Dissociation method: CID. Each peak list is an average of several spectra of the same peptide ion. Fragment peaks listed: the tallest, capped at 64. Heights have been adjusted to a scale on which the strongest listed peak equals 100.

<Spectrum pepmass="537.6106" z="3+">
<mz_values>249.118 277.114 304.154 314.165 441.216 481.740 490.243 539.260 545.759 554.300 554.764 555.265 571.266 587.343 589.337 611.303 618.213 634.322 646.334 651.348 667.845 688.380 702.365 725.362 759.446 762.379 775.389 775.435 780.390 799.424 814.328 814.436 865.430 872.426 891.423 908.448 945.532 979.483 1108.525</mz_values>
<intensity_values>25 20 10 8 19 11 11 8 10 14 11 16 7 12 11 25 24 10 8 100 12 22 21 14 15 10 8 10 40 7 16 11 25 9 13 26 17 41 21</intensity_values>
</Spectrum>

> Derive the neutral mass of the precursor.
A neutral mass of 1609.810 Da follows from (m/z − 1.00728) × 3.

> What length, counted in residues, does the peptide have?
The peptide has 13 residues.

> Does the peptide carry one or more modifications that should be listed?
No modifications to list.

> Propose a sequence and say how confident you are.
FEILEAQEPIHER - 0.99

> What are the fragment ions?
{"y2": 304.15, "y3": 441.22, "y4": 554.30, "y5": 651.35, "y6": 780.39, "y7": 908.45, "y8": 979.48, "y8(2+)": 490.24, "y9": 1108.53, "y9(2+)": 554.76, "y10(2+)": 611.30, "y11(2+)": 667.85, "b2": 277.11, "y5-NH3": 634.32, "y6-H2O": 762.38, "y7-NH3": 891.42, "y8-NH3(2+)": 481.74, "y9-H2O(2+)": 545.76, "a2": 249.12, "internal LEA": 314.17, "y9(2+)+i": 555.27}

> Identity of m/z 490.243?
The peak at m/z 490.243 is y8(2+): the last 8 residues (AQEPIHER), charge 2+.